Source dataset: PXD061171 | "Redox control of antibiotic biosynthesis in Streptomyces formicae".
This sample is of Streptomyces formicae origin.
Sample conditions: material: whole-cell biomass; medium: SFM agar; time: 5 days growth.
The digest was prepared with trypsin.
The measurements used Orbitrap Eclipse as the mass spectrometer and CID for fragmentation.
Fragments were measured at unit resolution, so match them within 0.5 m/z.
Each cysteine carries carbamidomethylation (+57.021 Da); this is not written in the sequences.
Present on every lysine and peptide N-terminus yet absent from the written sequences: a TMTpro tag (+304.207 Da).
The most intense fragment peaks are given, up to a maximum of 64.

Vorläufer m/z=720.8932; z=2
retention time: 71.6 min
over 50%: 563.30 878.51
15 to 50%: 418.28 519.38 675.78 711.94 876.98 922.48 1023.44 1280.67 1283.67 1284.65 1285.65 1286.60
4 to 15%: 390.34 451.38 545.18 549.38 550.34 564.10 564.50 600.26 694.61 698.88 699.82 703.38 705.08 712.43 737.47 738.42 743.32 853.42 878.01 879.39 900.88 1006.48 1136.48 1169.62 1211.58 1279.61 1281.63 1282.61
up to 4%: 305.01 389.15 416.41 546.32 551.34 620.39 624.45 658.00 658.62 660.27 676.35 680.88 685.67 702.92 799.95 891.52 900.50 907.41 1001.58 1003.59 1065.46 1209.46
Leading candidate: LTPFDQYPR, secure, 99%
Mods: only the fixed ones
Elemental formula: C61[13C]7H102N14[15N]2O18
Precursor mass error: -1.0 ppm
Explained intensity: 44%
Measured neutral mass: 1439.772 Da
Order not fixed by the main ion series: P3-D5, Q6-Y7, P8-R9
Explained peaks: 390.34 a1 | 418.28 b1 | 519.38 b2 | 563.30 y4 | 660.27 y5-H2O | 711.94 precursor-H2O++ | 878.51 b5 | 879.39 b5 iso1 | 922.48 y7 | 1023.44 y8 | 1169.62 b7